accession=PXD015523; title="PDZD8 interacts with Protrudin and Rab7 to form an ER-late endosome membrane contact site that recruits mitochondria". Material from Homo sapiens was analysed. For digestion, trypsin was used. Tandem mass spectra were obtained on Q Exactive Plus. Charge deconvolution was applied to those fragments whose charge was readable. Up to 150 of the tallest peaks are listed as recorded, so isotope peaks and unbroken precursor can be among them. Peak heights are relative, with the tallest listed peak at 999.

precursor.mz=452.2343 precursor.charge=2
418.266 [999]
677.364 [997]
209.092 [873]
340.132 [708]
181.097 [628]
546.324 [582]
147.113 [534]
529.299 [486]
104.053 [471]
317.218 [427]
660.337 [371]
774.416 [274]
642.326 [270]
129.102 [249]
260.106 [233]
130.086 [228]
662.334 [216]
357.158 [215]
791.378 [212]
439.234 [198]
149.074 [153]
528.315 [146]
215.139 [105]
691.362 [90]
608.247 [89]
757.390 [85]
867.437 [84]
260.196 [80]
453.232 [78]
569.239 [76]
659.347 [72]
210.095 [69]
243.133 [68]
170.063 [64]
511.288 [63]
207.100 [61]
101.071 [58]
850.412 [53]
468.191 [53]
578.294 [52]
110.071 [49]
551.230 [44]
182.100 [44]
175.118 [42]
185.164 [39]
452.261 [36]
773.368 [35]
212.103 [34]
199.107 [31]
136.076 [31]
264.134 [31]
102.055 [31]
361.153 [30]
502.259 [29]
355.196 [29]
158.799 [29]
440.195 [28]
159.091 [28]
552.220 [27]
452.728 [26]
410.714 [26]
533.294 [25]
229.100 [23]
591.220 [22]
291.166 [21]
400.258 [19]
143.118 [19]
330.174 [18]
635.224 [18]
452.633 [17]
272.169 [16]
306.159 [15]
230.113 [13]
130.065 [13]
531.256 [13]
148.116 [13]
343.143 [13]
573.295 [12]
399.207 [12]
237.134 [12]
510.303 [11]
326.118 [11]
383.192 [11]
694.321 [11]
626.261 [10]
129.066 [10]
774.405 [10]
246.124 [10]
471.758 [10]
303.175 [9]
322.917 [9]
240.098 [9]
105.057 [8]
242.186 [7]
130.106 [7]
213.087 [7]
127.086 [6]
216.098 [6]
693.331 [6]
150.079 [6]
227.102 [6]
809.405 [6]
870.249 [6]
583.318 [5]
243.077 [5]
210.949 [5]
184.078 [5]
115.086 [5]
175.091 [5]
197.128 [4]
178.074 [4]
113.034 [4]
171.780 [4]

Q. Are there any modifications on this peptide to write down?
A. Negative.

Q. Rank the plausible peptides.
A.
- EPMQTGIK (very strong)

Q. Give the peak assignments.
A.
| m/z | ion |
|---|---|
| 101.07 | imm(Q) |
| 102.06 | a(1) |
| 104.05 | imm(M) |
| 105.06 | imm(M) M+1 |
| 129.10 | y(1)-H2O |
| 130.09 | y(1)-NH3 |
| 130.11 | y(1)-H2O M+1 |
| 147.11 | y(1) |
| 148.12 | y(1) M+1 |
| 199.11 | a(2) |
| 209.09 | b(2)-H2O |
| 210.10 | b(2)-H2O M+1 |
| 212.10 | int. QT-H2O |
| 227.10 | b(2) |
| 229.10 | int. PM |
| 230.11 | int. QT |
| 242.19 | y(2)-H2O |
| 260.11 | int. MQ |
| 260.20 | y(2) |
| 317.22 | y(3) |
| 340.13 | b(3)-H2O |
| 343.14 | int. MQT-H2O |
| 357.16 | int. PMQ |
| 361.15 | int. MQT |
| 400.26 | y(4)-H2O |
| 418.27 | y(4) |
| 468.19 | b(4)-H2O |
| 528.32 | y(5)-H2O |
| 529.30 | y(5)-NH3 |
| 546.32 | y(5) |
| 569.24 | b(5)-H2O |
| 626.26 | b(6)-H2O |
| 659.35 | y(6)-H2O |
| 660.34 | y(6)-NH3 |
| 677.36 | y(6) |
| 757.39 | y(7)-NH3 |
| 774.42 | y(7) |